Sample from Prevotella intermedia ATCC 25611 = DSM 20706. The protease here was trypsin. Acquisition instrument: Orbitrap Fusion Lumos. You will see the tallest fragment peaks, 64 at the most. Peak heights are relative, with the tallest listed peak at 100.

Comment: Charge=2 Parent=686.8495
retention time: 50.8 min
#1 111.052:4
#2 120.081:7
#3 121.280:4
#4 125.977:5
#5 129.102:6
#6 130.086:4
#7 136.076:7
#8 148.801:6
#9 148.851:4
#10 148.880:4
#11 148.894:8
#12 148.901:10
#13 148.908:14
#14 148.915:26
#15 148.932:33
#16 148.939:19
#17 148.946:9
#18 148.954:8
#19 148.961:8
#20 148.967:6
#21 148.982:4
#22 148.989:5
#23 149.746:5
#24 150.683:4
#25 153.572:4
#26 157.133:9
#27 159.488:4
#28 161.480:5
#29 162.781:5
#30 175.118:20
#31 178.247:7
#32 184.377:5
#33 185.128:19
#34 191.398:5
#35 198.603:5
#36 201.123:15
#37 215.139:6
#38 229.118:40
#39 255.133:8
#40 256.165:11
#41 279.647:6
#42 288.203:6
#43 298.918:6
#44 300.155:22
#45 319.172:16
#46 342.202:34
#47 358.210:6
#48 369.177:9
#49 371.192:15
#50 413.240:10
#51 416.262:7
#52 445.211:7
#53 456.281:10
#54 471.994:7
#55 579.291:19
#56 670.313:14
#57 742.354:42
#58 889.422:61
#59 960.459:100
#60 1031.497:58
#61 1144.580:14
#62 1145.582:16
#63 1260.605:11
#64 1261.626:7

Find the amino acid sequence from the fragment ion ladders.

Precursor (2+) at m/z 686.8495: neutral mass 1371.684 Da.

With water plus a proton (19.018) as the starting point, the y ladder from the C-terminus reads:
y1 175.118: +156.100 = R
y2 288.203: +113.085 = L/I
y3 416.262: +128.059 = Q
y4 579.291: +163.029 = M(+31.99)
y5 742.354: +163.063 = Y
y6 889.422: +147.068 = F
y7 960.459: +71.037 = A
y8 1031.497: +71.038 = A
y9 1144.580: +113.083 = L/I
Last y ion to MH+: 228.11 = a gap that fits D + L/I, or E + V, or M + P (order open)

Reading from the N-terminal end, the b series starts at a proton (1.007):
b2 229.118: +228.111 = a gap that fits D + L/I, or E + V, or M + P (order open)
b3 342.202: +113.084 = L/I
b4 413.240: +71.038 = A

What the steps support is [228.111]LAAFYM[+31.9898]QLR; they leave the rest open. L stands for leucine or isoleucine, which have the same mass.

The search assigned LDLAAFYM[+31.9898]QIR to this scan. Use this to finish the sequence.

LD accounts for the 228.111 gap (calc. 228.111).
Whole peptide: calculated 1371.686 Da, measured 1371.684.

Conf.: high, 90%
Peak annotations:
| m/z | ion |
|---|---|
| 120.081 | immonium F |
| 136.076 | immonium Y |
| 157.133 | internal-LA-CO |
| 175.118 | y1 |
| 185.128 | internal-LA |
| 201.123 | a2 |
| 229.118 | b2 |
| 256.165 | internal-LAA |
| 288.203 | y2 |
| 300.155 | internal-DLA |
| 342.202 | b3 |
| 371.192 | internal-DLAA |
| 413.240 | b4 |
| 416.262 | y3 |
| 445.211 | y6²⁺ |
| 579.291 | y4 |
| 742.354 | y5 |
| 889.422 | y6 |
| 960.459 | y7 |
| 1031.497 | y8 |
| 1144.580 | y9 |
| 1145.582 | y9 M+1 |